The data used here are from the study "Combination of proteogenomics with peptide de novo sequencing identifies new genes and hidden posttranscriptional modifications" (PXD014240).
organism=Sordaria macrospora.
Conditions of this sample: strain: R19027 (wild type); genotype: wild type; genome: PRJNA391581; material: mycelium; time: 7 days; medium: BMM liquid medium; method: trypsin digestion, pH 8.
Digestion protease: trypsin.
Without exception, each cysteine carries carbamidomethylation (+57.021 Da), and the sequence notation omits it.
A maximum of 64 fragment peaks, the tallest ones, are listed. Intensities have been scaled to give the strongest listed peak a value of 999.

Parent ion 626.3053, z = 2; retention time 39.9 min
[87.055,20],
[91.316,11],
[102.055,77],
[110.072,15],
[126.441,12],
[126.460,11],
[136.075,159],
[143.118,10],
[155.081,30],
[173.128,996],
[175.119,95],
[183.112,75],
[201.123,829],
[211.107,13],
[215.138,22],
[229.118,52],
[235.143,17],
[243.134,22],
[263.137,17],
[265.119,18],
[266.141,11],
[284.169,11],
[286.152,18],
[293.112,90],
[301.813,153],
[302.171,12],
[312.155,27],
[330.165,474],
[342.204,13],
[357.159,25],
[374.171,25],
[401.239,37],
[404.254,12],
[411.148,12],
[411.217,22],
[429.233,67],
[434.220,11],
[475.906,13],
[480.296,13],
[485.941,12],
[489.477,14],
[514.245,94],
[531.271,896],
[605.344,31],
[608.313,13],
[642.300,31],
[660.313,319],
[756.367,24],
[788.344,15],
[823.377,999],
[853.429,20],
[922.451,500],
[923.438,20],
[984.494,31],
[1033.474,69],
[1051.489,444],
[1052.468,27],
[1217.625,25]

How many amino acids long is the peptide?
10 residues.

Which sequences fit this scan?
SLEVYEPMQR 99%

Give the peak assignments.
[(823.377, "y6"), (173.128, "a2"), (531.271, "y4"), (201.123, "b2"), (922.451, "y7"), (330.165, "b3"), (1051.489, "y8"), (660.313, "y5"), (136.075, "imm Y"), (175.119, "y1"), (514.245, "y4-NH3"), (293.112, "internal-YE"), (102.055, "imm E"), (183.112, "b2-H2O"), (1033.474, "y8-H2O"), (429.233, "b4"), (229.118, "internal-EV"), (401.239, "a4"), (642.300, "y5-H2O"), (312.155, "b3-H2O"), (357.159, "internal-PMQ"), (215.138, "internal-LE-CO"), (243.134, "internal-LE"), (265.119, "internal-YE-CO"), (286.152, "y2-NH3"), (235.143, "internal-VY-CO"), (263.137, "internal-VY"), (342.204, "internal-LEV"), (211.107, "internal-EV-H2O"), (302.171, "a3"), (434.220, "y3")]

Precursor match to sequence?
Since the calculated m/z is 626.3055, the error works out to -0.4 ppm.

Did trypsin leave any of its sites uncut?
There are none.

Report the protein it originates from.
glutamine--tRNA ligase (SMACR_03036, A0A8S8ZTZ8), residues 332 to 341.

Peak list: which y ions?
y1, y3, y4, y5, y6, y7 and y8.